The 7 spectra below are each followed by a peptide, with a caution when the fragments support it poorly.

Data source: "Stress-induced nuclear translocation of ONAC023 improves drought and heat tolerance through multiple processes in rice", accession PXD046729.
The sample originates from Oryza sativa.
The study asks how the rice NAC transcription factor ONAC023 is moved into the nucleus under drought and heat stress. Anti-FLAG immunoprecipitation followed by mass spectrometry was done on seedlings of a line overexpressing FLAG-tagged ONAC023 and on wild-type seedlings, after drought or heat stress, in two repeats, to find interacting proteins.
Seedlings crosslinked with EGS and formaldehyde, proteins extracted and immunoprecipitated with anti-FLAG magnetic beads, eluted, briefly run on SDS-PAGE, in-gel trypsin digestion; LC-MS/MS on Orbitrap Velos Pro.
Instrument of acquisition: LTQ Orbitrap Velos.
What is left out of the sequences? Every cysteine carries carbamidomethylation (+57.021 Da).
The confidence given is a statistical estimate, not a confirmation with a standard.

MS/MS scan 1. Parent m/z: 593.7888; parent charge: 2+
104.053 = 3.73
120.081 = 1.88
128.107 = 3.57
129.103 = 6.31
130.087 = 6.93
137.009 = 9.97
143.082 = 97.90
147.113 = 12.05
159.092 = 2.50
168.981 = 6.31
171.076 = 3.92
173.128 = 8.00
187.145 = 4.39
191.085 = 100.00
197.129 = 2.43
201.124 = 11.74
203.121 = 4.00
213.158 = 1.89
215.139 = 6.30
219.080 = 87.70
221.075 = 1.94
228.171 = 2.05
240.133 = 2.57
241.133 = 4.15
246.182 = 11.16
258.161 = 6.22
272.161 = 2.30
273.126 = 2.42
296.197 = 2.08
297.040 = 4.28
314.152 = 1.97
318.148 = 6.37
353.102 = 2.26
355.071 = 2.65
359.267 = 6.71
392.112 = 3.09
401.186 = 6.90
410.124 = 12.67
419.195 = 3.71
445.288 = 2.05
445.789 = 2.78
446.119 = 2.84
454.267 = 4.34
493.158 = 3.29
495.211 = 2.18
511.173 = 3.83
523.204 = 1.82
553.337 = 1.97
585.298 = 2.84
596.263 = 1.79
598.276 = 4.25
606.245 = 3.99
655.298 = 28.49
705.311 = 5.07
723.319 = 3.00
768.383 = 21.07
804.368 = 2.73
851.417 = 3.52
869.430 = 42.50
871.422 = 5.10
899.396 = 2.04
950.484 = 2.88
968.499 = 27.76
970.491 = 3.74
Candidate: unassigned

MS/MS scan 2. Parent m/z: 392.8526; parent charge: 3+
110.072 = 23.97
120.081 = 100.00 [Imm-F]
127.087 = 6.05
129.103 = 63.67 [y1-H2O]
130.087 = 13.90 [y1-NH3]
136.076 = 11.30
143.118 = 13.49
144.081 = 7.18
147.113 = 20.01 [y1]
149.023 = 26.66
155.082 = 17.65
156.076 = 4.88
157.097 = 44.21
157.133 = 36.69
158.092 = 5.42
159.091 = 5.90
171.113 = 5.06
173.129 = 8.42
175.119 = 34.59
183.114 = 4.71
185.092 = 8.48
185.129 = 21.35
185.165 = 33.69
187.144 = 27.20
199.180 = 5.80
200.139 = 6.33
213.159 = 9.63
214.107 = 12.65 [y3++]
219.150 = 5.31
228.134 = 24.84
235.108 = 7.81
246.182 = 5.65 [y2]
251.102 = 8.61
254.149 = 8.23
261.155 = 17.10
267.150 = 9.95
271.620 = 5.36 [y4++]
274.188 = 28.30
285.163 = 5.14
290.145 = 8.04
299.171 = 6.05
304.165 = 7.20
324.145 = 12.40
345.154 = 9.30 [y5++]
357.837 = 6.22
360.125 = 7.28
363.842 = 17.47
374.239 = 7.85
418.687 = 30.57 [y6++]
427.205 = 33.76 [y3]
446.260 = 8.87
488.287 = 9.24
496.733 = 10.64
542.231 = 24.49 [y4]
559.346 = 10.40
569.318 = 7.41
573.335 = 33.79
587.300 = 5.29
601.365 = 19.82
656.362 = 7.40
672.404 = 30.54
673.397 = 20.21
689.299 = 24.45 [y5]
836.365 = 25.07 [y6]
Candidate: ELPFFDT[+79.9663]VK as its M+1 isotope [0.99]
Mods: phosphorylation on T7
Order taken from the database: E1-P3

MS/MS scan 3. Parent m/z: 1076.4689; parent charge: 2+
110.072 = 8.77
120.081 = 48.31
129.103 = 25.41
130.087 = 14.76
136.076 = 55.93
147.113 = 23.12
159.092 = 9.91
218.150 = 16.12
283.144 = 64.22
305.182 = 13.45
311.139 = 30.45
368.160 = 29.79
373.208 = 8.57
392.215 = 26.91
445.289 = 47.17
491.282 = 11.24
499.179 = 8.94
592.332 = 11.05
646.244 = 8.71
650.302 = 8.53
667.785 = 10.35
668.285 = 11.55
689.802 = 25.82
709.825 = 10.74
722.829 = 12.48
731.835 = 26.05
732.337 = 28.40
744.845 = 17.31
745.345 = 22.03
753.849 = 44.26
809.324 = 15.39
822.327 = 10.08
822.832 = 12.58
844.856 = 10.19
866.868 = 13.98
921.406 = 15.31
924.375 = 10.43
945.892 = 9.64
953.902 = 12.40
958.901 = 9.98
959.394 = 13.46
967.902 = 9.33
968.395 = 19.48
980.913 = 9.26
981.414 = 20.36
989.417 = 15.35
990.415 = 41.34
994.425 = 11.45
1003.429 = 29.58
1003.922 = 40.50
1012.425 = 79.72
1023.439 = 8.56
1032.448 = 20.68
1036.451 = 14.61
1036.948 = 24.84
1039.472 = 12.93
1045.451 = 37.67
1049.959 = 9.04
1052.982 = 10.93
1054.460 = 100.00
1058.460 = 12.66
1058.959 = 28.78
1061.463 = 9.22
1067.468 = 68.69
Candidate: unknown

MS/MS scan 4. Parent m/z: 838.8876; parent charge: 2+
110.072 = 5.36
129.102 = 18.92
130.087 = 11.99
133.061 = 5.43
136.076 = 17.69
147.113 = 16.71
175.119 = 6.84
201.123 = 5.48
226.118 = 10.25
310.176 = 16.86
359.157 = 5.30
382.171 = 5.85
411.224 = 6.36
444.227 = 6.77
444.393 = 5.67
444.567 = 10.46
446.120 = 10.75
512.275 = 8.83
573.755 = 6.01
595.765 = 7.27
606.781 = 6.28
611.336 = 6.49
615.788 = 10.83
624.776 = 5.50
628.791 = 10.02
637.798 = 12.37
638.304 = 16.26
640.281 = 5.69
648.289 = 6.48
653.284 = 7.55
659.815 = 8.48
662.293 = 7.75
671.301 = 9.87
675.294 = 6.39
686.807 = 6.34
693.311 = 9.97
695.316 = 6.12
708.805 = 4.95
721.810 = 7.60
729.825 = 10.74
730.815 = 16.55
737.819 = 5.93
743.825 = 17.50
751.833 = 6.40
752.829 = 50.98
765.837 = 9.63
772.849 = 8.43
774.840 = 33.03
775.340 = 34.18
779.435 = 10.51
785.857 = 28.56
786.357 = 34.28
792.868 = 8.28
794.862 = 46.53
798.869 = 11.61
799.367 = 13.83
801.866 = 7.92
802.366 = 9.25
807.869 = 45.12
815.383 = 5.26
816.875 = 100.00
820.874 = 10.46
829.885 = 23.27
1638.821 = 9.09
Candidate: unassigned

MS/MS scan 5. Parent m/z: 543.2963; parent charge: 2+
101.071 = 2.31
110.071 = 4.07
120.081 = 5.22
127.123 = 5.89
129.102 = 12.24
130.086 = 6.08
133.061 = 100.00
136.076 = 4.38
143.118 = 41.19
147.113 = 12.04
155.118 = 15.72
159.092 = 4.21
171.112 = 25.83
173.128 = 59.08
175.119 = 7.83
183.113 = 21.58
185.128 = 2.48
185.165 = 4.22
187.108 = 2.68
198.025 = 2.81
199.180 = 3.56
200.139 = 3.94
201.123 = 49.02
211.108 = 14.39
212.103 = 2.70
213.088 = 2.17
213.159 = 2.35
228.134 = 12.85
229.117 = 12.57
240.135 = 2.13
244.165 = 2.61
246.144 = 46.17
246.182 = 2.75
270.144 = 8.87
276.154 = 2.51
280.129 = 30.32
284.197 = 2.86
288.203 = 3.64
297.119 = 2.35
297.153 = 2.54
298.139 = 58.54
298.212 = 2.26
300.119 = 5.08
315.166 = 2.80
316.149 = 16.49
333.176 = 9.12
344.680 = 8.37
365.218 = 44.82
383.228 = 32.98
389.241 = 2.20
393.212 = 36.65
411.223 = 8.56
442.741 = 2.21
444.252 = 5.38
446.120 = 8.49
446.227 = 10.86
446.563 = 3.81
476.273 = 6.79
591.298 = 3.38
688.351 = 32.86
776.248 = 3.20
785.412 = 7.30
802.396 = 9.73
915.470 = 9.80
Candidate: unassigned

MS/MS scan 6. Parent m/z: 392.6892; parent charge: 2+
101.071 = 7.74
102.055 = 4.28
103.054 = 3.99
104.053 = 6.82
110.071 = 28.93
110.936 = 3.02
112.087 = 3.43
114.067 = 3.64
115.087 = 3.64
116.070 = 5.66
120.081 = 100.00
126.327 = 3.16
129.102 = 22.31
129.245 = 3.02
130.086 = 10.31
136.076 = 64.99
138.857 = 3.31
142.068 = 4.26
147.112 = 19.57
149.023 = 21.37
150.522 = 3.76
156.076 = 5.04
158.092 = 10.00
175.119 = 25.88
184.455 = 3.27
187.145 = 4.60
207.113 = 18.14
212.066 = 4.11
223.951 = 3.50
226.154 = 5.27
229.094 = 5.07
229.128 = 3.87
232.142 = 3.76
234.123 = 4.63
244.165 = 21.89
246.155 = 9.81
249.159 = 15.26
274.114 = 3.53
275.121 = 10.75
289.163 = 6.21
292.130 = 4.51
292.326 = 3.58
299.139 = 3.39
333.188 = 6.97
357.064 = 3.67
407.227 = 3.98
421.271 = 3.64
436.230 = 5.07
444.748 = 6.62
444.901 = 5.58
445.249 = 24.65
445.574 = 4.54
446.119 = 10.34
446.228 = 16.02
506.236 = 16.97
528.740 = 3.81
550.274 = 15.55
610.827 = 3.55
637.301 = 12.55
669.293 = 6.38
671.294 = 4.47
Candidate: no peptide assigned

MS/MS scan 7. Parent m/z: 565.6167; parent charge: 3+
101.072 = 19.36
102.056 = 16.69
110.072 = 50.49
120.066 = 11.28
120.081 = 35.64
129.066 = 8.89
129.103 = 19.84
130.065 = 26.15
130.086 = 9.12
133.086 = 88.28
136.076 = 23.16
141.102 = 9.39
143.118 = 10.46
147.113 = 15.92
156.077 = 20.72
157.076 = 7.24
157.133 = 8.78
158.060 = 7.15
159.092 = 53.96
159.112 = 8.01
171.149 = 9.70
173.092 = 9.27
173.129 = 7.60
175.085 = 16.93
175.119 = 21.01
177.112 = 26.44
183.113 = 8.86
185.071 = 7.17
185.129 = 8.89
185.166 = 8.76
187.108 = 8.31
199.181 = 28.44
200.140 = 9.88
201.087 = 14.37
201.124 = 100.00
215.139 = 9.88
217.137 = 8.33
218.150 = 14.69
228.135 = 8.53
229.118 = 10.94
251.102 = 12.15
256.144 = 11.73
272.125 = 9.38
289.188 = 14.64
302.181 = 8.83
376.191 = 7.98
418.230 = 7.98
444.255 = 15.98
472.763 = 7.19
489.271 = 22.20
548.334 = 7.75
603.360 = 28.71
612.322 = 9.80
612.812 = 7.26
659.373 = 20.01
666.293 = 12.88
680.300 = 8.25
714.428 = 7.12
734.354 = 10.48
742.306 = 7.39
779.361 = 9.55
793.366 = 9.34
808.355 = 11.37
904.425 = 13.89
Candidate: none found